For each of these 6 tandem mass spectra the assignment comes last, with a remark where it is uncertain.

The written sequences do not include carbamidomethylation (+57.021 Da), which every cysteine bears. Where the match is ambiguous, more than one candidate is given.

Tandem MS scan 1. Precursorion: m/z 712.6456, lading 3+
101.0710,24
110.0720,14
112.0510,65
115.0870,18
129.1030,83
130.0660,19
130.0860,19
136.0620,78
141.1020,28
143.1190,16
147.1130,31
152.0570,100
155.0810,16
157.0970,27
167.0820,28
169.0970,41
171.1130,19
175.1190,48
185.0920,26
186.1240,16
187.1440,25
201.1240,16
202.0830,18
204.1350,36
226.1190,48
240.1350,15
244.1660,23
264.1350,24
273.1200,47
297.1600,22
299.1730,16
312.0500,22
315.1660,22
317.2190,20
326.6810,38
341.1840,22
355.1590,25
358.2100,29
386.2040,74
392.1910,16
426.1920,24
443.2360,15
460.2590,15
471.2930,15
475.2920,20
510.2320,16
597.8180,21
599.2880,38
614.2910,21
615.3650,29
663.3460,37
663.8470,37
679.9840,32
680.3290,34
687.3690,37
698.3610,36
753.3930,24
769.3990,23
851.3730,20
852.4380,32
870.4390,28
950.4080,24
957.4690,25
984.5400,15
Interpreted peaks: 147.1130 y1 +K; 204.1350 y2 +G; 317.2190 y3 +L; 475.2920 y5 +GT; 687.3690 y7 +PD; 443.2360 b4; 129.1030 y1-H2O; 130.0860 y1-NH3; 186.1240 y2-H2O; 201.1240 y4-NH3²⁺; 957.4690 y10-H3PO4; 599.2880 b6-H3PO4; 698.3610 b7-H3PO4; 769.3990 b8-H3PO4; 870.4390 b9-H3PO4; 950.4080 b9-H2O
Proposed sequence: RNTASS[Phospho]VATLS[Phospho]SNPDGTLGK
Estimated probability: 40%
Other possibilities: RNTAS[Phospho]SVATLS[Phospho]SNPDGTLGK (20%); RNTASS[Phospho]VAT[Phospho]LSSNPDGTLGK (10%); RNTAS[Phospho]SVAT[Phospho]LSSNPDGTLGK (10%)
Protein match: GTPase-activating protein GYP5 (NCU08499, Q7RUP0)

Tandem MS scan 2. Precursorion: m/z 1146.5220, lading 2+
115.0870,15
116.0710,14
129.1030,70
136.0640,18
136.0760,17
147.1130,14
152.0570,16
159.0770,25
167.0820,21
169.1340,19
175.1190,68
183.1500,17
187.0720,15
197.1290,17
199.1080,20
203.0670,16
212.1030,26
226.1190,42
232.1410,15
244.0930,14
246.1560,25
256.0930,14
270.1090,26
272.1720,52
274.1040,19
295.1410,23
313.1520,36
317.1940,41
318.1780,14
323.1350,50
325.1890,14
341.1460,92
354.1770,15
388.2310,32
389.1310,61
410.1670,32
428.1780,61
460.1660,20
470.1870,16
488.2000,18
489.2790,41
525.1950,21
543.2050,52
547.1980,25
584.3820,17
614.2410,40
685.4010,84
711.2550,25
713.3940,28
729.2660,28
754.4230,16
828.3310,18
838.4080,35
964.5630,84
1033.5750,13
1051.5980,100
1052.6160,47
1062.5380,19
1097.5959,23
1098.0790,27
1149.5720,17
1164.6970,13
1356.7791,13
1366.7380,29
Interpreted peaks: 175.1190 y1 +R; 246.1560 y2 +A; 317.1940 y3 +A; 388.2310 y4 +A; 489.2790 y5 +T; 685.4010 y7 +PV; 1062.5380 y10 +PLS[Phospho]; 1149.5720 y11 +S; 270.1090 b3 +[Gln->pyro-Glu]-QAS; 341.1460 b4 +A; 428.1780 b5 +S; 543.2050 b6 +D; 614.2410 b7 +A; 729.2660 b8 +D; 828.3310 b9 +V; 754.4230 y8-H3PO4; 964.5630 y10-H3PO4; 1051.5980 y11-H3PO4; 1366.7380 y14-H3PO4; 323.1350 b4-H2O; 410.1670 b5-H2O; 525.1950 b6-H2O; 711.2550 b8-H2O; 313.1520 a4; 159.0770 AS internal; 169.1340 PV-CO internal; 187.0720 DA internal; 197.1290 PV internal; 203.0670 SD internal; 256.0930 ASD-H2O internal; 274.1040 ASD internal; 389.1310 SDAD internal
Proposed sequence: [Gln->pyro-Glu]-QASASDADVSDISPLS[Phospho]PVTAAAR
Estimated probability: 99%
PTMs: cyclisation to pyroglutamate on the N-terminus and phosphorylation on S16 | Calculated mass: 2291.0319 Da | Bond coverage: 15 of 22 | Protein match: mitogen-activated protein kinase kinase (os-5, V5IQK3)

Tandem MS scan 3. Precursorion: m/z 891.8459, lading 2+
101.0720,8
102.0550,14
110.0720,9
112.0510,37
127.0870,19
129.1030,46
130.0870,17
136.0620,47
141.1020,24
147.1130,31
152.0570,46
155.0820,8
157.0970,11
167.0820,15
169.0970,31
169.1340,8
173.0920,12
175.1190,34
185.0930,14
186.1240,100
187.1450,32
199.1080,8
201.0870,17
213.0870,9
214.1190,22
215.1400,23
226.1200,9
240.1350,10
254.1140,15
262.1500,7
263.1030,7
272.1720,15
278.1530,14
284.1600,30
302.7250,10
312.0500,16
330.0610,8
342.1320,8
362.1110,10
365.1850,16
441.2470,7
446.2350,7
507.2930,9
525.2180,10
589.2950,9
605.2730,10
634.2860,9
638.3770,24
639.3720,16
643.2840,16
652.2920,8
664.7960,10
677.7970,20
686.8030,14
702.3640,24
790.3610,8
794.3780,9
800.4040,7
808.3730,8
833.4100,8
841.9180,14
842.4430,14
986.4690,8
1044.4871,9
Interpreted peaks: 147.1130 y1 +K; 278.1530 y2 +M; 365.1850 y3 +S; 525.2180 y4 +C; 215.1400 b2 +TL; 129.1030 y1-H2O; 130.0870 y1-NH3; 808.3730 y7-H3PO4; 652.2920 y12-H3PO4²⁺; 284.1600 b3-H3PO4; 187.1450 a2; 110.0720 imm(H)
Proposed sequence: TLS[Phospho]PSSSHTS[Phospho]LCSMK
Estimated probability: 35%
Other possibilities: TLS[Phospho]PSSSHT[Phospho]SLCSMK (35%); TLS[Phospho]PSSS[Phospho]HTSLCSMK (10%); TLS[Phospho]PSS[Phospho]SHTSLCSMK (10%)
Protein match: Life-span regulatory factor domain-containing protein (NCU01835, Q1K574)

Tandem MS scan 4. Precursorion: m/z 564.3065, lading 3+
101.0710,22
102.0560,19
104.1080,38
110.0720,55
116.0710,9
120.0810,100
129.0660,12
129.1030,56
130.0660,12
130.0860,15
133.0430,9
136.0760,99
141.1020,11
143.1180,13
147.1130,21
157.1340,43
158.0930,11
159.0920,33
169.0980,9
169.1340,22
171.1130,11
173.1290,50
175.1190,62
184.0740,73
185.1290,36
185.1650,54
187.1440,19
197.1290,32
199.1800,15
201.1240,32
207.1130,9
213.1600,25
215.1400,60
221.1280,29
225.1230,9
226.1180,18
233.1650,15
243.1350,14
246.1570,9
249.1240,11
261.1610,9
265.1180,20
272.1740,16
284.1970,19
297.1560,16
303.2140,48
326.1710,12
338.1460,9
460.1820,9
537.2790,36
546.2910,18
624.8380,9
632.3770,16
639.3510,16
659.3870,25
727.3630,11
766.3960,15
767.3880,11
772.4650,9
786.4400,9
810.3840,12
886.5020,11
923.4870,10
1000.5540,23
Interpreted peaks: 175.1190 y1 +R; 303.2140 y2 +K; 546.2910 y4 +QD; 659.3870 y5 +L; 772.4650 y6 +L; 886.5020 y7 +N; 1000.5540 y8 +N; 624.8380 y10²⁺ +TF; 243.1350 b2 +EL; 158.0930 y1-NH3; 225.1230 b2-H2O; 326.1710 b3-H2O; 102.0560 a1; 215.1400 a2; 101.0710 imm(Q); 120.0810 imm(F)
Proposed sequence: ELTVTFNNLLQDKR
Estimated probability: 99%
PTMs: none | Calculated mass: 1689.9050 Da | Bond coverage: 9 of 13 | Protein match: Vacuolar protein-sorting protein bro-1 (bro-1, Q7SAN9)

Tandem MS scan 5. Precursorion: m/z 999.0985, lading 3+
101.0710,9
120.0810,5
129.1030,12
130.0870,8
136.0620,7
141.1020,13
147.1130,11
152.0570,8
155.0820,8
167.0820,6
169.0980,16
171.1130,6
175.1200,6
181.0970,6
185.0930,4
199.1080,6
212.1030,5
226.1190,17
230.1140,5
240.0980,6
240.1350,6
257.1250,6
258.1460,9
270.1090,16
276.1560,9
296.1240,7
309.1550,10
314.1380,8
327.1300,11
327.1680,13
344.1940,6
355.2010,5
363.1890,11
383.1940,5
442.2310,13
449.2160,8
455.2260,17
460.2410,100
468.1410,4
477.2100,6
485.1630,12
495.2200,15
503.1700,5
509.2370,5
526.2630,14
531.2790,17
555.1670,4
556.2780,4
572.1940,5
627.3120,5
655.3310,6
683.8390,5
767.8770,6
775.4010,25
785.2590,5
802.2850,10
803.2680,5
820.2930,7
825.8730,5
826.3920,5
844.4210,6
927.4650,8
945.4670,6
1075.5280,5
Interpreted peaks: 147.1130 y1 +K; 276.1560 y2 +E; 363.1890 y3 +S; 460.2410 y4 +P; 531.2790 y5 +A; 775.4010 y7 +PF; 825.8730 y16²⁺; 503.1700 b5; 820.2930 b8 +SET; 129.1030 y1-H2O; 130.0870 y1-NH3; 258.1460 y2-H2O; 442.2310 y4-H2O; 844.4210 y8-H3PO4; 945.4670 y9-H3PO4; 485.1630 b5-H2O; 572.1940 b6-H2O; 802.2850 b8-H2O; 803.2680 b8-NH3; 141.1020 AP-CO internal; 155.0820 GP internal; 167.0820 PS-H2O internal; 169.0980 AP internal; 171.1130 TP-CO internal; 181.0970 TP-H2O internal; 185.0930 PS internal; 199.1080 TP internal; 212.1030 GPG internal; 226.1190 PAG internal; 230.1140 TQ internal; 240.1350 APA internal; 257.1250 QQ internal; 270.1090 PGD internal; 296.1240 PSE-H2O internal; 309.1550 PTQ-H2O internal; 314.1380 PSE internal; 327.1300 GPGD internal; 327.1680 PTQ internal; 383.1940 PGDI internal; 455.2260 PTQQ internal; 495.2200 PAGPGD internal; 526.2630 PTQQA internal; 101.0710 imm(Q); 120.0810 imm(F)
Proposed sequence: EGSNDSETPTQQAPAGPGDITS[Phospho]PFAPSEK
Estimated probability: 85%
PTMs: phosphorylation on S22 | Calculated mass: 2994.2768 Da | Bond coverage: 9 of 28 | Protein match: Mucin-7 (NCU02952, Q7SHF2)

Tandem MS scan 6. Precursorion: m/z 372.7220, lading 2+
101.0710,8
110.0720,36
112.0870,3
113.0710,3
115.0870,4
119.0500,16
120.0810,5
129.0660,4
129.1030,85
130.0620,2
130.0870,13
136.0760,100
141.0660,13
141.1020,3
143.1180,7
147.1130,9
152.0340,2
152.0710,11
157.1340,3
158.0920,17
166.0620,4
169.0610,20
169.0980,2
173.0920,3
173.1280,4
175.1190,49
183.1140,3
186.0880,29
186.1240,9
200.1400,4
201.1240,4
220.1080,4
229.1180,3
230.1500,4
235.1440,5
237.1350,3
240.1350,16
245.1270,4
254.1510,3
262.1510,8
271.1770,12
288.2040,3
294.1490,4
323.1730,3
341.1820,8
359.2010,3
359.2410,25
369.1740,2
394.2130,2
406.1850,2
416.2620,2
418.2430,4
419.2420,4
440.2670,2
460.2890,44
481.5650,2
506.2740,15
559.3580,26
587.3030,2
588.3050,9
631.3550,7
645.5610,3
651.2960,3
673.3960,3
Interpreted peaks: 175.1190 y1 +R; 288.2040 y2 +L; 359.2410 y3 +A; 460.2890 y4 +T; 559.3580 y5 +V; 673.3960 y6 +N; 186.0880 b2 +AN; 271.1770 y2-NH3; 169.0610 b2-NH3; 369.1740 b4-NH3; 158.0920 a2; 112.0870 imm(R-NH3)
Proposed sequence: ANVTALR
Estimated probability: 99%
PTMs: none | Calculated mass: 743.4290 Da | Bond coverage: 6 of 6 | Protein match: T-complex protein 1 subunit gamma (NCU01843, F5HG81)

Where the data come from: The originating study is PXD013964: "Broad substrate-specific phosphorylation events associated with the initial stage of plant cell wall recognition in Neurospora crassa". Organism of origin: Neurospora crassa. Protein cleavage by trypsin. Recorded on Q Exactive.